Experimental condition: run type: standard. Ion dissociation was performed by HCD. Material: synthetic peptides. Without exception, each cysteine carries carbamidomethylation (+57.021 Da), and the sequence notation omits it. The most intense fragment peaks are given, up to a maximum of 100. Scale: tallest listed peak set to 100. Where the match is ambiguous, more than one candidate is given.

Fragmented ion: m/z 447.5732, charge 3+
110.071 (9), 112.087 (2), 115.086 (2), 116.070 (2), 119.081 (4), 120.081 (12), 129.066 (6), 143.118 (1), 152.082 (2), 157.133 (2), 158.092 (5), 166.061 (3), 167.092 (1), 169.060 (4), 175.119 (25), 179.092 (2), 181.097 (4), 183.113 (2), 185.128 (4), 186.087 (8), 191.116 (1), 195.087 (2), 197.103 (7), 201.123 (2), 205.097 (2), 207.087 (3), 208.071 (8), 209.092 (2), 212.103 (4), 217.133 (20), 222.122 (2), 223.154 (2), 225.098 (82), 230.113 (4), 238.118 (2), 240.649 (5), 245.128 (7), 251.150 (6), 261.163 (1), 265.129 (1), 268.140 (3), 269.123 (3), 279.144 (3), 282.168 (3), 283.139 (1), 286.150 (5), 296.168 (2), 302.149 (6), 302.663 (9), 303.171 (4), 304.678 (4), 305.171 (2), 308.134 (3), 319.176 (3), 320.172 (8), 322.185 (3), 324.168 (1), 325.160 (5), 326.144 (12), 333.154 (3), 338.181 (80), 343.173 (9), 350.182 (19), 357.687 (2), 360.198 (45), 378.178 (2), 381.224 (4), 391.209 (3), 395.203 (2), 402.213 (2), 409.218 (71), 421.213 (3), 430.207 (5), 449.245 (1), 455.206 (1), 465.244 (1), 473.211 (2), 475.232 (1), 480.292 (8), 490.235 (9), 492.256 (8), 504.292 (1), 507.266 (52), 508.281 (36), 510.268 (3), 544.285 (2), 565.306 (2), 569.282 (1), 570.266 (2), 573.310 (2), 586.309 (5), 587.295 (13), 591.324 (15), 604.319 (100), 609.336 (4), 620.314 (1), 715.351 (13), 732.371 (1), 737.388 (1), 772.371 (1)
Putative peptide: SHLAVTQPFGQR
Conf.: 99%
Competing matches: none
Calculated mass: 1339.6997 Da
Intensity explained: 76%
Observed mass: 1339.698 Da
Labelled peaks:
m/z 175.12: y1
m/z 360.20: y3
m/z 507.27: y4
m/z 604.32: y5
m/z 302.66: y5^2+
m/z 732.37: y6
m/z 225.10: b2
m/z 338.18: b3
m/z 409.22: b4
m/z 609.34: b6
m/z 305.17: b6^2+
m/z 737.39: b7
m/z 158.09: y1-NH3
m/z 286.15: y2-NH3
m/z 343.17: y3-NH3
m/z 490.24: y4-NH3
m/z 587.30: y5-NH3
m/z 715.35: y6-NH3
m/z 207.09: b2-H2O
m/z 320.17: b3-H2O
m/z 391.21: b4-H2O
m/z 591.32: b6-H2O
m/z 296.17: b6-H2O^2+
m/z 197.10: a2
m/z 381.22: a4
m/z 157.13: internal LA-CO
m/z 183.11: internal VT-H2O
m/z 185.13: internal LA
m/z 186.09: internal GQ
m/z 201.12: internal VT
m/z 205.10: internal FG
m/z 212.10: internal TQ-H2O
m/z 217.13: internal PF-CO
m/z 223.15: internal HL-CO
m/z 230.11: internal TQ
m/z 245.13: internal PF
m/z 251.15: internal HL
m/z 302.15: internal PFG
m/z 322.19: internal HLA
m/z 333.15: internal FGQ
m/z 430.21: internal QPFG
m/z 110.07: immonium H
m/z 112.09: immonium R-NH3
m/z 120.08: immonium F